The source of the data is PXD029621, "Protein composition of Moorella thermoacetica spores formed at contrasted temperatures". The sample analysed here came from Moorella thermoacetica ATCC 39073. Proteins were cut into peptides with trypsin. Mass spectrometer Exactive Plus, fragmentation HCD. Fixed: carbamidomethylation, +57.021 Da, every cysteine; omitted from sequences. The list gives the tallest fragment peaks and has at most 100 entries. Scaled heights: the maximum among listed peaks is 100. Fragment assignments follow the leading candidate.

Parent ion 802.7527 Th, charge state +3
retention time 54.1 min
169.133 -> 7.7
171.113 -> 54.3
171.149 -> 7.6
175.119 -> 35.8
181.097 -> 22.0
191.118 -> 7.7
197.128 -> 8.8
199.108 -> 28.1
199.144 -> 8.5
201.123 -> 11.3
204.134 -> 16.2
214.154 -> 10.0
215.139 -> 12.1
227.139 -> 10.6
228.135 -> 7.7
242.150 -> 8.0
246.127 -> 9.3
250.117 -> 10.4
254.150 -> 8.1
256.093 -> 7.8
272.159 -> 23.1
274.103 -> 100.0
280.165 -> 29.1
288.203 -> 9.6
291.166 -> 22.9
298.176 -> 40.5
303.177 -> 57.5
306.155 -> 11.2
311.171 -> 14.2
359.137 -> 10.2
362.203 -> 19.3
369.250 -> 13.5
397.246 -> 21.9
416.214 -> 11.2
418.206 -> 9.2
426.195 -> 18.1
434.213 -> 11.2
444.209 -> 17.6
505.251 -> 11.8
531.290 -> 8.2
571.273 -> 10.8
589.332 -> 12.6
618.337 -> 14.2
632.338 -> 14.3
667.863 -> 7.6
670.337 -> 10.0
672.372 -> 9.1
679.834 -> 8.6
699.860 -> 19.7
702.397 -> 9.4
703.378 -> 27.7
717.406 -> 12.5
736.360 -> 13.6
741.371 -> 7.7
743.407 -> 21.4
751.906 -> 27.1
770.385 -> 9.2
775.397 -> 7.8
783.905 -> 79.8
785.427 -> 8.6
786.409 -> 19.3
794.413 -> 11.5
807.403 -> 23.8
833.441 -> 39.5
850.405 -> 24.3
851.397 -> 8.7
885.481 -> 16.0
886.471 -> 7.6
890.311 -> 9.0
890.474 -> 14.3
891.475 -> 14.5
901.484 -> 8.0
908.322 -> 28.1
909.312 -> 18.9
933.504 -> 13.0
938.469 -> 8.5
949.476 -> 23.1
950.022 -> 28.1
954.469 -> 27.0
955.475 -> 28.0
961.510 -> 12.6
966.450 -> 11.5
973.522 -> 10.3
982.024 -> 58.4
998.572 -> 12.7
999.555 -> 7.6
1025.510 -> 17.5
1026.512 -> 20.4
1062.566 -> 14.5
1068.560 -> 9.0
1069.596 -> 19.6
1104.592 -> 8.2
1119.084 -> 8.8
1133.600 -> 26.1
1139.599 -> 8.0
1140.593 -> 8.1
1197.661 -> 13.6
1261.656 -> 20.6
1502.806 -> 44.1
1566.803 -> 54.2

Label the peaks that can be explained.
y1 +R at 175.119, y3 +GA at 303.177, y4 +N(+0.98) at 418.206, y5 +L at 531.290, y6 +T at 632.338, y7 +A at 703.378, y8 +M(+15.99) at 850.405, y9 +V at 949.476, y10 +L at 1062.566, y11 +A at 1133.600, y12 +Q at 1261.656, y13++ +H at 699.860, y15 +PA at 1566.803, y15++ at 783.905, y16++ +V at 833.441, y18++ +TV at 933.504, y19++ +P at 982.024, b2 +GI at 171.113, b3 +T at 272.159, b5 +GD at 444.209, b8 +PTV at 741.371, y8-CH4SO at 786.409, y9-CH4SO at 885.481, y11-CH4SO at 1069.596, y12-CH4SO at 1197.661, y13-CH4SO++ at 667.863, y15-CH4SO at 1502.806, y15-CH4SO++ at 751.906, y15-NH3++ at 775.397, y19-CH4SO++ at 950.022, y19-NH3++ at 973.522, b3-H2O at 254.150, b4-H2O at 311.171, b5-H2O at 426.195, a5 at 416.214, int. TGD-H2O at 256.093, int. TGD at 274.103, int. PTV-H2O at 280.165, int. PTV at 298.176, int. PAH at 306.155, int. PTVV at 397.246, int. PAHQ at 434.213, int. PAHQA at 505.251, int. PAHQAL at 618.337

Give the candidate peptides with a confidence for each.
* GITGDPTVVPAHQALVM(+15.99)ATLN(+0.98)GAR (99%)

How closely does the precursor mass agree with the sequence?
That is an error of -0.4 ppm, since the calculated m/z is 802.7530.

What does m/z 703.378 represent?
The annotation at m/z 703.378 is y7, which stands for the last 7 residues (ATLNGAR), charge 1+.